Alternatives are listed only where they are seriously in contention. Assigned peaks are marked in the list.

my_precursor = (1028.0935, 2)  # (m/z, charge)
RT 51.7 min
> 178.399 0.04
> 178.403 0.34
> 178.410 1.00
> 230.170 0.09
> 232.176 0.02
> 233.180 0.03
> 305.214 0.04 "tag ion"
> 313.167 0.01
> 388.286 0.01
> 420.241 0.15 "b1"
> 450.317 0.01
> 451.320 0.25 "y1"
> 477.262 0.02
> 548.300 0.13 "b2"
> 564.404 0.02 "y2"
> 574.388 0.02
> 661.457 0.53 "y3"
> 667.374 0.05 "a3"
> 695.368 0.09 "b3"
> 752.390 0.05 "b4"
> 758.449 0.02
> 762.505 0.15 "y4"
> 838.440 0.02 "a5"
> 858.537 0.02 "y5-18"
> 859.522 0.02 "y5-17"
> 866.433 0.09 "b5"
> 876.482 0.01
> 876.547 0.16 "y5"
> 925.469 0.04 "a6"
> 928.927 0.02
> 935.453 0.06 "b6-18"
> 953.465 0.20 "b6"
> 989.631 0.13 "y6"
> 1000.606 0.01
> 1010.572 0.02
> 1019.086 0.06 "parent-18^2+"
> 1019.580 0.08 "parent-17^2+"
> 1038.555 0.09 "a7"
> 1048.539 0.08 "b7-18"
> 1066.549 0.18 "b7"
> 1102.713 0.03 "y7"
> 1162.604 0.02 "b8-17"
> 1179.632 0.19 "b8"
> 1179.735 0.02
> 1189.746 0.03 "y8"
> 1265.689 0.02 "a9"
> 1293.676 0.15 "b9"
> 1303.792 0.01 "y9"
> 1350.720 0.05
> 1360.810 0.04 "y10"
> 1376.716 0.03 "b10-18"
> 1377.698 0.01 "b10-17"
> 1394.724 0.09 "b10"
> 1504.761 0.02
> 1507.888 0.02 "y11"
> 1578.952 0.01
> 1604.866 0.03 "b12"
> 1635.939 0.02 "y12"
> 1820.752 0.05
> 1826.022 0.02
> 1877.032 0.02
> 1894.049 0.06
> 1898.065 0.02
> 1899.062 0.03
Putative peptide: [TMTpro]-DQFGNSIINTPLK[TMTpro]
Estimated confidence: 99%
Other contenders: none in contention
Calculated mass: 2054.1657 Da
Precursor mass error: +3.3 ppm
Explained intensity: 63%
Source protein: Sentrin-specific protease 6 (SENP6, Q9GZR1)
Precursor neutral mass: 2054.172 Da
Residues whose order the peaks leave open: none

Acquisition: The sample derives from Homo sapiens. Protease used: trypsin. The peptide ions were fragmented by HCD; the mass spectrometer was Orbitrap Fusion Lumos.